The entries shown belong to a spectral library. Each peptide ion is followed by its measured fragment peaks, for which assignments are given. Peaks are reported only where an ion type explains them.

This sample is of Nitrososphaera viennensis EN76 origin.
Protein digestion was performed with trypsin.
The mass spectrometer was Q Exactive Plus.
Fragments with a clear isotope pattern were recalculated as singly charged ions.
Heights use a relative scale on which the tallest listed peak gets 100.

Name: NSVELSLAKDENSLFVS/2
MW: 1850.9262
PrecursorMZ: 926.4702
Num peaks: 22
174.087 12 a2
184.071 12 b2-H2O
202.082 66 b2
205.118 54 y2
219.149 100 FV-CO internal
247.144 81 FV internal
273.154 8 a3
283.140 59 b3-H2O
301.150 97 b3
316.151 7 SVE internal
342.202 11 VEL internal
430.193 91 b4
515.284 12 a5
525.267 14 b5-H2O
543.276 21 b5
612.295 31 b6-H2O
650.829 8 b12^2
1186.604 55 b11
1300.653 10 b12
1369.657 97 b13-H2O
1387.671 86 b13
1500.745 35 b14
Match probability: 99%

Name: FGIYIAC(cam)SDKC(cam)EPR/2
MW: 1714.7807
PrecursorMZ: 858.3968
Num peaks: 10
120.081 11 immonium F
136.076 24 immonium Y
175.119 9 y1
272.172 20 y2
318.181 69 b3
481.245 10 b4
689.340 10 y5
1051.423 43 y8
1122.469 100 y9
1235.548 37 y10
Match probability: 99%